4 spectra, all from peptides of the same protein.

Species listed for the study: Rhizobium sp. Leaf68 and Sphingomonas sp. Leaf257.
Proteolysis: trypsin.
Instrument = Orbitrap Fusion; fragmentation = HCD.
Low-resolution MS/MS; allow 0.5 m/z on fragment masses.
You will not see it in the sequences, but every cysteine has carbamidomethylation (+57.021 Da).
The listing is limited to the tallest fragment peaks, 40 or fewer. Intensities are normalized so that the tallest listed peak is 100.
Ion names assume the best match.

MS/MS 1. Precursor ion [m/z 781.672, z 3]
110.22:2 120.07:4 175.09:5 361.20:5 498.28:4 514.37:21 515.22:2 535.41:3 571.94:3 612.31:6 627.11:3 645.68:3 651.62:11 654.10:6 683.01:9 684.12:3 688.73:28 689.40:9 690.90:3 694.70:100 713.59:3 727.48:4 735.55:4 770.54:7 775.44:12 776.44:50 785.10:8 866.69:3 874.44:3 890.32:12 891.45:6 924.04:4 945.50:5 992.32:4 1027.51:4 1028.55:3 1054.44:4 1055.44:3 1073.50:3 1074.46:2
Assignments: y1 +R 175.09; y2 +W 361.20; y3 +H 498.28; y4 +N 612.31; y5 +Y 775.44; y6 +D 890.32; y7 +H 1027.51; y7^2 514.37; y8^2 +D 571.94; y11^2 +AQQ 735.55; y14^3 +RYY 651.62; y15^3 +E 694.70; b6 874.44; b7 +A 945.50; b8 +Q 1073.50; b11^2 +QDH 727.48; b12^2 +D 785.10; y10-H2O^2 690.90; y15-NH3^3 or y15-H2O^3 688.73; Imm-H 110.22; y6 13C 891.45; y7 13C 1028.55; b8 13C 1074.46
Best candidate: FDERYYAQQDHDYNHWR
ID confidence: 0.99

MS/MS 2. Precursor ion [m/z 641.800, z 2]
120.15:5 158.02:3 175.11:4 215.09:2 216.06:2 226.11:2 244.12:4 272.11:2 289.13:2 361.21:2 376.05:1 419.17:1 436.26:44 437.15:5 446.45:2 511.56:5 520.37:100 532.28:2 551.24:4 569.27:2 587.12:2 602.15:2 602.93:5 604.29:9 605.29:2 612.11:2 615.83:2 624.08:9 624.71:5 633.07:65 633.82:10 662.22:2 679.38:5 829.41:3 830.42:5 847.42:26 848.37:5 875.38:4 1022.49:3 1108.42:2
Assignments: y1 +R 175.11; y3 +GG 289.13; y4 +F 436.26; y5 +D 551.24; y6 +Q 679.38; y9^2 +FGR 520.37; b2 +QD 244.12; b5 +FGR 604.29; b7 +QD 847.42; b10 +FGG 1108.42; y1-NH3 158.02; y2-NH3 215.09; y3-NH3 272.11; y8-NH3 875.38; y9-NH3 1022.49; b2-H2O 226.11; b7-H2O 829.41; b7-NH3 830.42; a2 216.06; parent-H2O^2 633.07; Imm-F 120.15; y4 13C 437.15; b5 13C 605.29; b7 13C 848.37
Best candidate: QDFGRQDFGGR
ID confidence: 0.99

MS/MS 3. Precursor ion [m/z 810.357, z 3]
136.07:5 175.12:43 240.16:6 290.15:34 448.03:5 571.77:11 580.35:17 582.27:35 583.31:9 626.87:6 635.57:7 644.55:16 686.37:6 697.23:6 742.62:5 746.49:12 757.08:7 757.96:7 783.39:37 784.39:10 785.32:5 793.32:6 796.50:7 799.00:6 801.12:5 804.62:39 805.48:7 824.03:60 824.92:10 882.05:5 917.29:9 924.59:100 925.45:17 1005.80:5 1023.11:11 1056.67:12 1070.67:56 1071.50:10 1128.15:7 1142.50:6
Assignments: y1 +R 175.12; y2 +D 290.15; y4 +YE 582.27; y5 +D 697.23; y7 +GY 917.29; y9 +PQ 1142.50; y12^2 +GRQ 742.62; y13^2 +Y 824.03; b2 +[Gln->pyro-Glu]-QQ 240.16; b7 783.39; b10^2 +YGR 580.35; b11^2 +Q 644.55; b13^2 +PQ 757.08; b16^2 +GYD 924.59; b17^2 +Y 1005.80; b18^2 +E 1070.67; b19^2 +D 1128.15; y10-H2O^2 626.87; b19-H2O^3 746.49; parent-H2O^3 804.62; Imm-Y 136.07; y4 13C 583.31; b7 13C 784.39
Best candidate: [Gln->pyro-Glu]-QQQSGRDYGRQPQGYDYEDR
ID confidence: 0.99

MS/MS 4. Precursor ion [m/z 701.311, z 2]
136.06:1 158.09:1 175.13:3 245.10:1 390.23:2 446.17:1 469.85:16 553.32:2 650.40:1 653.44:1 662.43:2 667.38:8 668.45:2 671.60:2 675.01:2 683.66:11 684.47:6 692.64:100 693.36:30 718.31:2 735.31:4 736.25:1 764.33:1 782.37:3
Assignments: y1 +R 175.13; y4 +GAS 390.23; y5 +Y 553.32; y6 +N 667.38; y7 +D 782.37; y8^2 +R 469.85; b6 735.31; y7-H2O 764.33; b4-H2O 446.17; b6-NH3 718.31; parent-H2O^2 692.64; Imm-Y 136.06; y6 13C 668.45; b6 13C 736.25
Best candidate: QGYDRDNYGASR
ID confidence: 0.99

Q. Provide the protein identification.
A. DUF2171 domain-containing protein (N4G62_07690, A0ABU5LPN5, Sphingomonas sanguinis).

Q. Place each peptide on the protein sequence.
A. QGYDRDNYGASR (75-86), QDFGRQDFGGR (87-97), QQQSGRDYGRQPQGYDYEDR (174-193), FDERYYAQQDHDYNHWR (222-238).

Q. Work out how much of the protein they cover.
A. 60 of its 433 residues (14%).